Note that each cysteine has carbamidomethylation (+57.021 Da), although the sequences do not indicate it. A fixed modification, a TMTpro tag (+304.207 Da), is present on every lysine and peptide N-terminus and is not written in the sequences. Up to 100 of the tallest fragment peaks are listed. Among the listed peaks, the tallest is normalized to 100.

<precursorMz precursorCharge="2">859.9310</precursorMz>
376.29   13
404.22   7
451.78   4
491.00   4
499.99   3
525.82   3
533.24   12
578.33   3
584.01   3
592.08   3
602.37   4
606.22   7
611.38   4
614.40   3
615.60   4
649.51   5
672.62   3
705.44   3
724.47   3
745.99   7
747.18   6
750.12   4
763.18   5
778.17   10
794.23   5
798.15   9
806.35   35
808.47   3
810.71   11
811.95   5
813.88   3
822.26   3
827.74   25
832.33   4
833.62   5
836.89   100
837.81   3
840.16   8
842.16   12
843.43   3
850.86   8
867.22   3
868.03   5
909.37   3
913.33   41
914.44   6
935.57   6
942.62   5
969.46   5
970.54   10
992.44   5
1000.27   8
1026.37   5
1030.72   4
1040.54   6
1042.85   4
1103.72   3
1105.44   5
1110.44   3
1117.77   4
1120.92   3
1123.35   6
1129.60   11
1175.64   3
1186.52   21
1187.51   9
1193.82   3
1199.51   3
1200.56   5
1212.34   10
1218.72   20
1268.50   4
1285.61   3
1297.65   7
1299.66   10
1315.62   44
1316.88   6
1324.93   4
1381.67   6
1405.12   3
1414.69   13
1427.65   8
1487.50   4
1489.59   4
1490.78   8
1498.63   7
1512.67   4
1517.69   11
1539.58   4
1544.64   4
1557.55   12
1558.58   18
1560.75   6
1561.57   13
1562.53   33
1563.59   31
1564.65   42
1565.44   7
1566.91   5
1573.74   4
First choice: VEGSEPS[Formyl]VTYYR
Probability: 85%
Runners-up: none in contention
Formula: C70[13C]7H116N16[15N]2O26; Precursor mass error: -0.5 ppm; Protein match: Cytochrome b5 type B (Cyb5b, Q9CQX2); Species: Mus musculus
Interpreted peaks: a1 (376.29) | b1 (404.22) | b2 (533.24) | y4 (602.37) | b5 (806.35) | precursor-H2O++ (850.86) | y7 (913.33) | y7 isotope (914.44) | y9 (1129.60) | y10 (1186.52) | y10 isotope (1187.51) | b9-H2O (1200.56) | b9 (1218.72) | y11-H2O (1297.65) | y11 (1315.62) | b10 (1381.67) | b11 (1544.64)

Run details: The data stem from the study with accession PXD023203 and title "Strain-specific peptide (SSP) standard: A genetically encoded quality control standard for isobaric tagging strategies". Sample origin: Mus musculus. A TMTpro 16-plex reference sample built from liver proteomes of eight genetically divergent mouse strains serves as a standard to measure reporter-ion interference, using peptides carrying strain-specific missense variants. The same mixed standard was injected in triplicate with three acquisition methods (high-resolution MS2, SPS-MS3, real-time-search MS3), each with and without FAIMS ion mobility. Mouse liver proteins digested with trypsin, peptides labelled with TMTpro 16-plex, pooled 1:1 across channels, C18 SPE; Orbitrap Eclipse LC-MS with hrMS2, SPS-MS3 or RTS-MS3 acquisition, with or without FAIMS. The sample: material: liver; mixed channels: liver from 8 mouse strains (129S1/SvImJ, A/J, C57BL/6J, CAST/EiJ, NOD/ShiLtJ, NZO/HlLtJ, PWK/PhJ, WSB/EiJ). Digestion enzyme: trypsin. Spectra were recorded on Orbitrap Eclipse using CID fragmentation. Low-resolution MS/MS; allow 0.5 m/z on fragment masses.